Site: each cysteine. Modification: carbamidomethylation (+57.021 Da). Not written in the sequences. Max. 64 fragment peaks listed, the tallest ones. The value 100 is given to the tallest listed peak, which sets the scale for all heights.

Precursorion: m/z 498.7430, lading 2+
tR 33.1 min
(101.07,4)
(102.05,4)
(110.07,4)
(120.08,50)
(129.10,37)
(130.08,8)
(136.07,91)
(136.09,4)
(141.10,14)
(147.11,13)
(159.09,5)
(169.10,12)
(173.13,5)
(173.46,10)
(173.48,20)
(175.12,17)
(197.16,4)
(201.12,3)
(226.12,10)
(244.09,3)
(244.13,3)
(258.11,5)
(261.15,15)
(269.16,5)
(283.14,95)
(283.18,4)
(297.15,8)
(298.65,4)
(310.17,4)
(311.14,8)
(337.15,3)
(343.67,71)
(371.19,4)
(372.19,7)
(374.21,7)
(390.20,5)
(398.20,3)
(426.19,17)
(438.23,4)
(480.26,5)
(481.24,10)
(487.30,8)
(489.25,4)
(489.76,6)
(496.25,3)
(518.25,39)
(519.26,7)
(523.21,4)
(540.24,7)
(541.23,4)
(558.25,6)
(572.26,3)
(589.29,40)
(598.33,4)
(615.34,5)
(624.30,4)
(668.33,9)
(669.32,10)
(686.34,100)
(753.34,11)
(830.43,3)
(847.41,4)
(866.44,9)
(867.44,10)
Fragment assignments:
y1	147.11
y2	261.15
y3	390.20
y5	518.25
y6	589.29
y7	686.34
y7++	343.67
b2	311.14
y1-H2O	129.10
y1-NH3	130.08
y2-NH3	244.13
y3-H2O	372.19
y6-NH3	572.26
y7-H2O	668.33
y7-NH3	669.32
a2	283.14
internal PA-CO	141.10
internal PA	169.10
internal PAG	226.12
internal EN	244.09
internal GAE	258.11
internal PAGA	297.15
internal PAGAE	426.19
internal PAGAEN	540.24
imm. E	102.05
imm. F	120.08
imm. Y	136.07
Peptide call: YFPAGAENK (prob. 99%)
Modified residues: none; Elemental formula: C46H65N11O14; Calculated monoisotopic mass: 995.4712 Da; Mass error: +0.2 ppm; Matched intensity: 75%; Source protein: Protein disulfide-isomerase (H4Q32_005533, A0ABQ8N100); Location: 488-496; Species: Labeo rohita; Order not shown by the fragments: Y1-F2, G5-A6

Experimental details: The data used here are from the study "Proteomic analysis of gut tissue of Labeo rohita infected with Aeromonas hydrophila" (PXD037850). This one is from Labeo rohita. Sample details: material: intestine tissue; treatment: vehicle (PBS injection); time: 48 hours post infection. Digestion was done with trypsin. Precursors were fragmented using HCD; instrument: Orbitrap Fusion.